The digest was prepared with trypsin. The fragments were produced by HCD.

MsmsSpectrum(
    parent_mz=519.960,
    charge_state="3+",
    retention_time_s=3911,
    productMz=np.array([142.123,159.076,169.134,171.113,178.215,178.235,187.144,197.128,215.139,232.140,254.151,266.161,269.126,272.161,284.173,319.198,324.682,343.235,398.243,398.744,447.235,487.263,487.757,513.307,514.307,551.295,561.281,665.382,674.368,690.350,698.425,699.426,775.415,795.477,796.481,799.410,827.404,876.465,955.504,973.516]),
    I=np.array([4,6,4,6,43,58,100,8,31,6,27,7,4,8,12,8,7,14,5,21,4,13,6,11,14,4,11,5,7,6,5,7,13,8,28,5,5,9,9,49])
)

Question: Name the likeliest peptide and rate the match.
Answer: TIITGVPTTINYHK
Match probability: 0.99
Other contenders: none

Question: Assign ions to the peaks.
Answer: internal TG at 159.076 | a(2) at 187.144 | b(2)-H2O at 197.128 | b(2) at 215.139 | internal GVP at 254.151 | y(2)-H2O at 266.161 | internal ITG at 272.161 | y(2) at 284.173 | y(3) at 447.235 | y(8) 2+ at 487.263 | y(4) at 561.281 | y(5) at 674.368 | internal PTTINY at 690.350 | y(6) at 775.415 | y(7) at 876.465 | y(8)-H2O at 955.504 | y(8) at 973.516

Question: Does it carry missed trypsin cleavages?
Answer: There are none.

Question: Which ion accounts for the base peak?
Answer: m/z 187.144: a(2), the first 2 residues (TI), charge 1+, minus CO.

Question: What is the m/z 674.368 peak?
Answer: The signal at m/z 674.368 is annotated y(5): the last 5 residues (INYHK), charge 1+.

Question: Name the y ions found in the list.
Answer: y2, y3, y4, y5, y6, y7 and y8.